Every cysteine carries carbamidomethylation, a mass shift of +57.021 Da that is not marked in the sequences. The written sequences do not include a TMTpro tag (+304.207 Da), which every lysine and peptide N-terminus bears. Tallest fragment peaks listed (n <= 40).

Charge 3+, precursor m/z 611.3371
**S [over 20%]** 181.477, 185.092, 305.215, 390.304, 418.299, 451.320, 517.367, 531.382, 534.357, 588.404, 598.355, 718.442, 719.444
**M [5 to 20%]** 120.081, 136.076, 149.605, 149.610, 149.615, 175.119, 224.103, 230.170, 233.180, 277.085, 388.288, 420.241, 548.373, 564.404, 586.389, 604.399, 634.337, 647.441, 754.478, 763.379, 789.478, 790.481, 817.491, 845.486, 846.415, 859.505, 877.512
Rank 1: LLGPCM(+15.99)EIM(+15.99)K
Conf.: 99%
Matched intensity: 52%; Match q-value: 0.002; Observed mass: 1830.989 Da; Order taken from the database: P4-C5, M6-I8
Fragment matches:
mz,ion
277.085,int(M(+15.99)E)
305.215,tag ion
390.304,a1
418.299,b1
451.320,y1
531.382,b2
534.357,y2-CH4SO
588.404,b3
598.355,y2
647.441,y3-CH4SO
817.491,a5
845.486,b5

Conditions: The study's record names Homo sapiens and Mus musculus. Conditions of this sample: run type: fraction series; material: hippocampus; tmt channels: wild type and Crbn knockout mice (4 each); fraction: 4. Digestion: trypsin. Instrument used: Orbitrap Eclipse. Fragmentation used: HCD.